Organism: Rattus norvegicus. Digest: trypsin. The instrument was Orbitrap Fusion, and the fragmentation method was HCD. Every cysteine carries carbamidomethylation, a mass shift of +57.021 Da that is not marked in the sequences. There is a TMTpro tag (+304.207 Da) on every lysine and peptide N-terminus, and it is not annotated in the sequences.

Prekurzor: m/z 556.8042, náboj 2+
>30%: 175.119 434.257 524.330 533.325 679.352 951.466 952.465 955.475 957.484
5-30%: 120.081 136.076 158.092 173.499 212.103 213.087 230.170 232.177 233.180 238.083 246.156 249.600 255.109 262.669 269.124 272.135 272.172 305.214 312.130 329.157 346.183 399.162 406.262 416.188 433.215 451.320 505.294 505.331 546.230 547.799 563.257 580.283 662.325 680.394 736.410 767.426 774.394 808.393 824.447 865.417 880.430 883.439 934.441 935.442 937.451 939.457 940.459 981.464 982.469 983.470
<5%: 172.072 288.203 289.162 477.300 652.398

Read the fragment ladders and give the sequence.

A neutral mass of 1111.594 Da follows from the precursor at m/z 556.8042 with charge 2+.

y-ion ladder, read starting at the C-terminus, from H2O plus a proton (19.018):
y1 175.119: +156.101 = R
y2 289.162: +114.043 = N
y3 346.183: +57.021 = G
y4 433.215: +87.032 = S
y5 580.283: +147.068 = F
y6 679.352: +99.069 = V
Subtracting the last y ion from MH+: 433.25 = E with the terminal +304.21

Here is the b series, read from the N-terminus and starting from a proton (1.007):
b1 434.257: +433.250 = E with the terminal +304.21
b2 533.325: +99.068 = V
b3 680.394: +147.069 = F
b4 767.426: +87.032 = S
b5 824.447: +57.021 = G
Delta mass, final b ion to full peptide (MH+ minus water): 270.14 = a mass that would fit N + R

This spectrum was matched to EVFSGNR, which has a computed mass of 1111.595 Da.

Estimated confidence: very high
Marked peaks:
immonium F: 120.081
y1-17: 158.092
y1: 175.119
y2-17: 272.135
y2: 289.162
whole tag: 305.214
y3-17: 329.157
y3: 346.183
a1: 406.262
y4-17: 416.188
y4: 433.215
b1: 434.257
a2: 505.331
b2: 533.325
parent-18(2+): 547.799
y5-17: 563.257
y5: 580.283
a3: 652.398
y6-17: 662.325
y6: 679.352
b3: 680.394
b4: 767.426
b5: 824.447